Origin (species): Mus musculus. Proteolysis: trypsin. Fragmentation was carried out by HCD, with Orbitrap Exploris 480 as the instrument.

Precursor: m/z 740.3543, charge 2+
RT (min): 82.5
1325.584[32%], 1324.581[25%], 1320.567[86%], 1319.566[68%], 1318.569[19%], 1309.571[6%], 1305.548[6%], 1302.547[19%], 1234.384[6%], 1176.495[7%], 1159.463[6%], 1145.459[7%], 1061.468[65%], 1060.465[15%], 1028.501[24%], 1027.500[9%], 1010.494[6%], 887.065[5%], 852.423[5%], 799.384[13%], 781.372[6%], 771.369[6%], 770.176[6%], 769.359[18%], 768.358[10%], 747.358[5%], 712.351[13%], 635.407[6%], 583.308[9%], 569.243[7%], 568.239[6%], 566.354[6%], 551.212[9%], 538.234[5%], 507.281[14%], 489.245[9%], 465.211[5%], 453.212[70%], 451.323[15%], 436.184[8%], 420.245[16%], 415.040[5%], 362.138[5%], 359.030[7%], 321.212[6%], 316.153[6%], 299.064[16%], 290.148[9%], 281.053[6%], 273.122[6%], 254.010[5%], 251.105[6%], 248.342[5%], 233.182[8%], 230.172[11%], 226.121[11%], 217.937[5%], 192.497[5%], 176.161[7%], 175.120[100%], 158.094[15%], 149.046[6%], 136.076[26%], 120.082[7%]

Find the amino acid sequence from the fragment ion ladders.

The neutral mass of the precursor (m/z 740.3543, 2+) is 1478.694 Da.

From a start of water plus a proton (19.018), the y ions read from the C-terminal end:
y1 175.120: +156.102 = R
y2 290.148: +115.028 = D
y3 453.212: +163.064 = Y
y4 568.239: +115.027 = D
y6 768.358: +200.119 = perhaps L/I + S, or T + V (order unknown)
y8 1060.465: +292.107 = perhaps E + Y (order unknown)
Gap between the last y ion and the whole peptide (MH+): 419.24 = D with the terminal +304.21

b ions in order from the N-terminus, measured from a proton (1.007):
b1 420.245: +419.238 = D with the terminal +304.21
b2 583.308: +163.063 = Y
b3 712.351: +129.043 = E
b4 799.384: +87.033 = S
b6 1027.500: +228.116 = perhaps D + L/I, or E + V (order unknown)
Step from the final b ion to the whole peptide (MH+ - H2O): 434.19 = a gap, left open

The complement of y 568.239 lies 113.09 from b 799.384: L/I

With a calculated mass of 1478.685 Da, (tmtpro)-DYESLDYDR is the matched peptide. Note that the steps do not separate L from I.

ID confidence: very strong
Fragment ions:
136.076 immonium Y
158.094 y1-NH3
175.120 y1
273.122 y2-NH3
290.148 y2
316.153 int. SLD
420.245 b1
436.184 y3-NH3
453.212 y3
551.212 y4-NH3
568.239 y4
583.308 b2
712.351 b3
768.358 y6
781.372 b4-H2O
799.384 b4
1027.500 b6
1060.465 y8